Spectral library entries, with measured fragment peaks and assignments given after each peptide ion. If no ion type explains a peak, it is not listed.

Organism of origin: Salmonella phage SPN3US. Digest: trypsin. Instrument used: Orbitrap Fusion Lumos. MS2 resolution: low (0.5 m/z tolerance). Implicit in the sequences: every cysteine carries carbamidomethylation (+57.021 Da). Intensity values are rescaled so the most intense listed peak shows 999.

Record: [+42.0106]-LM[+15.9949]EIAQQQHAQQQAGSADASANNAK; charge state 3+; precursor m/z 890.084
	m=110.12;h=141 imm(H)
	m=128.20;h=646 a1
	m=147.14;h=123 y1
	m=285.16;h=421 b2-H2O
	m=303.21;h=316 b2
	m=314.20;h=141 y3-H2O
	m=332.21;h=179 y3
	m=414.20;h=229 b3-H2O
	m=432.21;h=611 b3
	m=433.12;h=194 b3 13C
	m=446.28;h=211 y4
	m=517.26;h=223 y5
	m=545.30;h=269 b4
	m=546.28;h=100 b4 13C
	m=604.32;h=152 y6
	m=675.34;h=193 y7
	m=790.31;h=369 y8
	m=791.41;h=227 y8 13C
	m=832.43;h=196 b14++
	m=861.49;h=128 y9
	m=872.38;h=999 b7
	m=873.50;h=330 b7 13C
	m=1005.37;h=260 y11
	m=1062.77;h=112 y21++
	m=1076.51;h=156 y12 or b20++
Estimated probability: 90%